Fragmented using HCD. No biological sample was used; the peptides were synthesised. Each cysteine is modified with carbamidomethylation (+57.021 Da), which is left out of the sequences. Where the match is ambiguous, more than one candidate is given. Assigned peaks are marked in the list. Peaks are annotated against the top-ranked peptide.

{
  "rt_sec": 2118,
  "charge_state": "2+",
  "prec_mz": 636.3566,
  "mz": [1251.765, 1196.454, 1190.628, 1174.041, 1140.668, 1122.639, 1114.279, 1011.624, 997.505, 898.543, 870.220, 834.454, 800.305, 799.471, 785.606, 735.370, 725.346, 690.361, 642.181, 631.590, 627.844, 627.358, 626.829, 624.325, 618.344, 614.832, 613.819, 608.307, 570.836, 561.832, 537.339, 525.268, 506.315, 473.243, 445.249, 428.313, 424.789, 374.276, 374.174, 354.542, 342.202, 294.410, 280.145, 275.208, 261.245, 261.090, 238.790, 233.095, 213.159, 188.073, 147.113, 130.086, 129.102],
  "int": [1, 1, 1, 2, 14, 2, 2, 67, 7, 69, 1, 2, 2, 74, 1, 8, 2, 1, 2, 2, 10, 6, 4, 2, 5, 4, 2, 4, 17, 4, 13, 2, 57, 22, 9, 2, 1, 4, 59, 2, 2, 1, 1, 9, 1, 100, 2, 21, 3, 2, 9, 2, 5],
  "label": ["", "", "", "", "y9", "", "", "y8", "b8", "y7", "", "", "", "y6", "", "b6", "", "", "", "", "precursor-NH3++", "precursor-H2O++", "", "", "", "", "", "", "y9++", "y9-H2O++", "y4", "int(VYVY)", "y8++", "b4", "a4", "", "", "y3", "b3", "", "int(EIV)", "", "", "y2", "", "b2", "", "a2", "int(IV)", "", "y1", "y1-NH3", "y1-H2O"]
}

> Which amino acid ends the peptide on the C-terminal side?
It is lysine (K).

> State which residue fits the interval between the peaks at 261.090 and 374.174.
The gap is 113.084, which matches leucine or isoleucine (L/I), residue mass 113.084.

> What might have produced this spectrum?
MEIVYVYVKK
Confidence in the match: 99%
Alternatives: n/a

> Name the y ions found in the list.
y1, y2, y3, y4, y6, y7, y8 and y9.